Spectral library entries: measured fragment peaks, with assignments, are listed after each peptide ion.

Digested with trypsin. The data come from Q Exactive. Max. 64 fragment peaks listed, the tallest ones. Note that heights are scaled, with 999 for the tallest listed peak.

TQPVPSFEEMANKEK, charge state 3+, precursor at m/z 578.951
120.0807[339] (Imm-F)
129.1024[926] (y1-H2O)
130.0861[181] (y1-NH3)
136.0756[255]
141.0656[105]
141.1019[118]
147.1127[186] (y1)
157.0972[248]
157.1335[834]
158.0919[190]
159.1128[119]
167.0814[194]
169.0609[84]
169.0982[112]
169.1335[999]
175.1193[159]
178.0497[137]
185.0921[306]
185.1285[622]
186.0872[306]
187.1440[391]
195.0763[492]
197.1284[294]
199.1077[301]
202.1186[89] (a2)
204.1334[108]
212.1029[138] (b2-H2O)
213.0865[115] (b2-NH3)
215.1392[121]
216.7493[192]
226.1184[133]
227.1026[408]
230.1133[540] (b2)
240.1342[176]
243.1095[129]
245.0761[115]
258.1444[238] (y2-H2O)
265.1179[97]
276.1555[151] (y2)
314.1491[116]
390.1655[100]
404.2505[214] (y3)
433.2074[96]
461.2024[136] (internal-PSFE)
517.3323[89]
518.2927[137] (y4)
519.2094[116]
589.3336[203] (y5)
590.2435[116] (internal-PSFEE)
606.7819[84] (y10^2)
655.3090[327] (y11^2)
700.4006[550]
719.4240[130]
720.3640[197] (y6)
790.4620[113]
815.4153[81]
849.4158[195] (y7)
962.5720[115]
978.4600[163] (y8)
1125.5286[169] (y9)
1212.5614[172] (y10)
1213.5446[98]
1254.6583[93]
1309.6124[258] (y11)
Confidence in the match: 99%